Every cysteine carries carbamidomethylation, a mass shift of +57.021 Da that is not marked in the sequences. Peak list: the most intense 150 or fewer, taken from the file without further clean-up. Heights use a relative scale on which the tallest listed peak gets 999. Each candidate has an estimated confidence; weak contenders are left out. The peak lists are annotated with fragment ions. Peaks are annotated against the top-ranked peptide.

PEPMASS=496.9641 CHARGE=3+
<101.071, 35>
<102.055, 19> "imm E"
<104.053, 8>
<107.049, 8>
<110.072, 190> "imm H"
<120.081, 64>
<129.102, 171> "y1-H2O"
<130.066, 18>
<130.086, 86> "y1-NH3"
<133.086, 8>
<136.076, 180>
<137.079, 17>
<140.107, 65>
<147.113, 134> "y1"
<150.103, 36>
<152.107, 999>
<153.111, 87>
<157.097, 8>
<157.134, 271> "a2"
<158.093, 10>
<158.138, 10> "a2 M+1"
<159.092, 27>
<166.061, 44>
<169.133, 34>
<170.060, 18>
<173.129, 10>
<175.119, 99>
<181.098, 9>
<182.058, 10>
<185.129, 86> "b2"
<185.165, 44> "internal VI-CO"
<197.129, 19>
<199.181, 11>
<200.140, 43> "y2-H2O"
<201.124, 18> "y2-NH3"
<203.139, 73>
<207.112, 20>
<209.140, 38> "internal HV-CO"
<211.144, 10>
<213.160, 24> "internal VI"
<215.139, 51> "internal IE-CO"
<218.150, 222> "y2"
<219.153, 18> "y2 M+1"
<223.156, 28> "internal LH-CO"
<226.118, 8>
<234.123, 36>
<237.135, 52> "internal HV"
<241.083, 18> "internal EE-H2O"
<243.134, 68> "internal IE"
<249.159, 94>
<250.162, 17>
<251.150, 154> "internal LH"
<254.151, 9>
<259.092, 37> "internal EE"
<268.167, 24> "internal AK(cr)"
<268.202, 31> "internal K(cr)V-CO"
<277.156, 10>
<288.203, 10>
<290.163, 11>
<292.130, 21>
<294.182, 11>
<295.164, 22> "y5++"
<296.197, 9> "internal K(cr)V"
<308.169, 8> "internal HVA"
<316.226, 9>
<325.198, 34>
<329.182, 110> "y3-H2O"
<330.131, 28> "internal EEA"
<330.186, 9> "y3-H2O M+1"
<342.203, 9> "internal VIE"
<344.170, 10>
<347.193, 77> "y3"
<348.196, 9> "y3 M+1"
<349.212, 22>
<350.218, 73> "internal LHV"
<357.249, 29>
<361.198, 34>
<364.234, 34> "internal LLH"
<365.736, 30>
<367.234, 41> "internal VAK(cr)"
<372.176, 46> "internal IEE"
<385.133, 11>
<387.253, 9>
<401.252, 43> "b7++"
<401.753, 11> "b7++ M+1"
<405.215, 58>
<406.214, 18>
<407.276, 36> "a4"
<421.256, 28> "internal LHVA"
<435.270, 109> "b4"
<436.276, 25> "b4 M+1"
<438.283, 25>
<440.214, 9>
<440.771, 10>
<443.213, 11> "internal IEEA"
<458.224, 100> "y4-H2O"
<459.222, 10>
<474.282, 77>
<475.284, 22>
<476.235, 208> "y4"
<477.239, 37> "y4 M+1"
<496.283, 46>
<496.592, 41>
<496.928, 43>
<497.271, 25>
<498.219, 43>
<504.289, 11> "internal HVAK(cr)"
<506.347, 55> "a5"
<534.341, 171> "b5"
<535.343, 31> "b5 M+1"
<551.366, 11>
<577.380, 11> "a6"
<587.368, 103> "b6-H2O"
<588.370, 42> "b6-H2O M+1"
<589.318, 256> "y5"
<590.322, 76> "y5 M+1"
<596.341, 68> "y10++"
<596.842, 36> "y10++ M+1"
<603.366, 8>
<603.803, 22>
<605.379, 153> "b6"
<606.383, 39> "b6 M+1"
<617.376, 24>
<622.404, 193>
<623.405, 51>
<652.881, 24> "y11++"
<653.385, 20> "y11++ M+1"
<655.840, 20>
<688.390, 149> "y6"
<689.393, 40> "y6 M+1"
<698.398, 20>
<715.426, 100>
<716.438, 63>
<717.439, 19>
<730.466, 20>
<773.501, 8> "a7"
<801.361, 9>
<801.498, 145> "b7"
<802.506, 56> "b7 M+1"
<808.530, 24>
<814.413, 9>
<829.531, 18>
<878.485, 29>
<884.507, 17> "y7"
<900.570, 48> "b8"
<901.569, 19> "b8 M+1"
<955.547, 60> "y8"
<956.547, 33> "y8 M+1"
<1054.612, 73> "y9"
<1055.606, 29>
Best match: ALLHVAK(cr)VIEEAK, confident
Precursor error: -0.5 ppm
Intensity explained: 58%
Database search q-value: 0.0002
Source protein: Dihydrolipoyl dehydrogenase (lpdA, P0A9P2)
Residues: 55-67
Observed mass: 1487.870 Da

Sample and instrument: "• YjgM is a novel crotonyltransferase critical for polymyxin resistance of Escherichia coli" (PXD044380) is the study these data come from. Derived from Escherichia coli. Digestion was done with trypsin. Instrument = Q Exactive; fragmentation = HCD.